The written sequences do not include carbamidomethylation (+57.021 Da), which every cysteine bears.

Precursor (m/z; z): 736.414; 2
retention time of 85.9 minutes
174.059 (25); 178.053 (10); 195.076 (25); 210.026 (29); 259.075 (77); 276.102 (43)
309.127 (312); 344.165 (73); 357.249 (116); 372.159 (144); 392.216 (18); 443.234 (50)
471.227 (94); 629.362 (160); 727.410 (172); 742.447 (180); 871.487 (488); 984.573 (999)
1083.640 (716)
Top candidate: QM(+15.99)IVIELGTNPLK
Match confidence: 0.99
Competing matches: nothing close
Modifications: oxidation on M2
Intensity explained: 85%
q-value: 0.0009
Organism: Homo sapiens
Order not shown by the fragments: Q1-M2, G8-N10, P11-K13
Annotation:
357.249  y3
629.362  y6
742.447  y7
871.487  y8
984.573  y9
1083.640  y10
276.102  b2
259.075  b2-NH3
372.159  b3-NH3
471.227  b4-NH3
727.410  precursor-H2O++

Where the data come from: The sample comes from Homo sapiens. Sample details: clinical group: ovarian cancer metastasis; extract: ECM enrichment, urea solubilization, trypsin digest. Cleaved with trypsin. Analysis was carried out on Q Exactive.